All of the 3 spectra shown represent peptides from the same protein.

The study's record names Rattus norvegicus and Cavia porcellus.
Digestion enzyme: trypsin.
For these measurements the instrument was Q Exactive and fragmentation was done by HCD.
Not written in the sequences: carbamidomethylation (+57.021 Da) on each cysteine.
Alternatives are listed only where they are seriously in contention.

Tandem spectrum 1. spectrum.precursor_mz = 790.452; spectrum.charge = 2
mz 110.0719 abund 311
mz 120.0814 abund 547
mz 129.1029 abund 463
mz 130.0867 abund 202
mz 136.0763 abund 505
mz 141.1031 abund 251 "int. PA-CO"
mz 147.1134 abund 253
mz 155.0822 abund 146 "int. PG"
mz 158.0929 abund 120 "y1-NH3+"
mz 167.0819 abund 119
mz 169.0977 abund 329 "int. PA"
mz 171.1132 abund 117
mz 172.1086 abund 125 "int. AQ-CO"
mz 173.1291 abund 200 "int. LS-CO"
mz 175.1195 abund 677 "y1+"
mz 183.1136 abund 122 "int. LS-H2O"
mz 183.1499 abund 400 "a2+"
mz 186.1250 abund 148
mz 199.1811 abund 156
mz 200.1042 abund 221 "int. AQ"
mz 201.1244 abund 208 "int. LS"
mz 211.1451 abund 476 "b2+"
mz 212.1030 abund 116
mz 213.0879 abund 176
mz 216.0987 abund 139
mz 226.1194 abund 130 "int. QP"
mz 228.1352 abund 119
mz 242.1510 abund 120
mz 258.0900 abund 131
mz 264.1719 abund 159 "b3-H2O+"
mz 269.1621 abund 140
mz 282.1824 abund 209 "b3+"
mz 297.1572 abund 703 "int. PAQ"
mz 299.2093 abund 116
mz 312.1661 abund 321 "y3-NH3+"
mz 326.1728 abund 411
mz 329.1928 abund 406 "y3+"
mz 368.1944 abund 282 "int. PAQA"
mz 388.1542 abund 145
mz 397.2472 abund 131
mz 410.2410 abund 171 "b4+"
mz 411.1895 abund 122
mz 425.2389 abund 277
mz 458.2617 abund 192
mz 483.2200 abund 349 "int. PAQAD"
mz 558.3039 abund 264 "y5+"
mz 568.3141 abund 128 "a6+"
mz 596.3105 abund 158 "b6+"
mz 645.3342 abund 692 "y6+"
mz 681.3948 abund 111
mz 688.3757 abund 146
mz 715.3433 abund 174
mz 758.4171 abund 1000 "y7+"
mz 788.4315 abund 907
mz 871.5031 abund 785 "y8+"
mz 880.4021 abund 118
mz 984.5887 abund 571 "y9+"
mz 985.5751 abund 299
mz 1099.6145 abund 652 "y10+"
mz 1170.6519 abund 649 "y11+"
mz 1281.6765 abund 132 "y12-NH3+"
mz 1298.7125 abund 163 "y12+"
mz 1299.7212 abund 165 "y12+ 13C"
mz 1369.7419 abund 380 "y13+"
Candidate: LPAQADLLLSTQPGR (prob. 0.99)

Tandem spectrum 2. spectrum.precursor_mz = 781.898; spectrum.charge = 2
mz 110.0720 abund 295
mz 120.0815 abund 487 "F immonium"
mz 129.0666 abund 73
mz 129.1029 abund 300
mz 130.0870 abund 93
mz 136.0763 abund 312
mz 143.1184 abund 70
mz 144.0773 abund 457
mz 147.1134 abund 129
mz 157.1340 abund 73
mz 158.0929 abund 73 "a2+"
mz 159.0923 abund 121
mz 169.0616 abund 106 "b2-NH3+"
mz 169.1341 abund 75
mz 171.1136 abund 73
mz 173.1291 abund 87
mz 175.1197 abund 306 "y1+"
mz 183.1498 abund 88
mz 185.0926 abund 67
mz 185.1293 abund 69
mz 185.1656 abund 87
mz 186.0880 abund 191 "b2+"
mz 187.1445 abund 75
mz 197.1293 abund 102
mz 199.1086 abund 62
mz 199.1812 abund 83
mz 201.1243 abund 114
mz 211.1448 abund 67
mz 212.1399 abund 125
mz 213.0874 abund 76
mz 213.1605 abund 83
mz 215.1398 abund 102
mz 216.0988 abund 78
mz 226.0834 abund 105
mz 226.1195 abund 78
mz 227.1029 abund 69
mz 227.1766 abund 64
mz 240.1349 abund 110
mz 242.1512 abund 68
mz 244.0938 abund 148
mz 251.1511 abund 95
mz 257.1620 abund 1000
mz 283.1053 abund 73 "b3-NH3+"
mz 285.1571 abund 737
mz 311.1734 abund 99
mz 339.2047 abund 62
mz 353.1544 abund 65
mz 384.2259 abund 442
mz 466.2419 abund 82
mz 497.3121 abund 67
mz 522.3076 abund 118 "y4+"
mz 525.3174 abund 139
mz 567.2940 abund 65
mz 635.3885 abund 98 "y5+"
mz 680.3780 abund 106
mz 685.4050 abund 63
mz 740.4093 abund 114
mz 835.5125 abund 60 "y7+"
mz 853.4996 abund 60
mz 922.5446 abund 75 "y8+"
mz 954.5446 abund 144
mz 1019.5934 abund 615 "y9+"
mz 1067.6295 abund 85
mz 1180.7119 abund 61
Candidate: GQNEDPSSLLSLFR (prob. 0.99)

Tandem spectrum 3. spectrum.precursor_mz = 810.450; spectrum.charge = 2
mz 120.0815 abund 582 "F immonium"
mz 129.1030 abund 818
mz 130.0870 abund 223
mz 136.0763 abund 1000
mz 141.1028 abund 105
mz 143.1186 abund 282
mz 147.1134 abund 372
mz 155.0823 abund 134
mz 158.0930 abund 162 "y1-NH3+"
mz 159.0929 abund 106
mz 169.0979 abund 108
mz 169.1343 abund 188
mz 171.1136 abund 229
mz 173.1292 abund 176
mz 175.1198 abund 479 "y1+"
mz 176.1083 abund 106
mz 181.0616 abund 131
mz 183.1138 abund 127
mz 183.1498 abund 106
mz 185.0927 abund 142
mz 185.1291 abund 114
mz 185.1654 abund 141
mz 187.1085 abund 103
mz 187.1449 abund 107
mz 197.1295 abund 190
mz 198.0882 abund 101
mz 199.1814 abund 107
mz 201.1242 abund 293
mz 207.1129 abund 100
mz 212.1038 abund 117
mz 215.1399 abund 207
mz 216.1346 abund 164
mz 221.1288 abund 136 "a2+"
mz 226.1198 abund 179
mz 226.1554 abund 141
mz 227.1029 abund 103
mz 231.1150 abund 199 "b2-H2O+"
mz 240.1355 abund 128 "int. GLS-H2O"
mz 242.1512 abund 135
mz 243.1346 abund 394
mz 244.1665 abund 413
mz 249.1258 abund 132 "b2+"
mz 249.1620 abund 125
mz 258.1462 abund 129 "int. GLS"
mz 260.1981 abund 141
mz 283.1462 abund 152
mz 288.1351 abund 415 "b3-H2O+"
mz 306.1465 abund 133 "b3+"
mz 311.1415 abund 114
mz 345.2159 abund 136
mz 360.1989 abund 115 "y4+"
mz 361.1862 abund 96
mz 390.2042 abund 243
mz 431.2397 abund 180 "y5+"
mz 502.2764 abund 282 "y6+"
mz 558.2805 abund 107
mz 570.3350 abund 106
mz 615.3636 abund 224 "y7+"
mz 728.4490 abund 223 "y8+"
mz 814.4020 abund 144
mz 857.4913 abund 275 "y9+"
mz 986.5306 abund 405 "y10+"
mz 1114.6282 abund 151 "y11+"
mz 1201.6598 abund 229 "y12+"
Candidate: FTGLSKEELLAAAGGR (prob. 0.99)

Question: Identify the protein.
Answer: Solute carrier family 3 member 2 (SLC3A2, H0VN31, Cavia porcellus).

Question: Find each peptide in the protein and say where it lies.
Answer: FTGLSKEELLAAAGGR (86-101), GQNEDPSSLLSLFR (436-449), LPAQADLLLSTQPGR (514-528).

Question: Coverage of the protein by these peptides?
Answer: Together they cover 45 out of 555 residues (8%).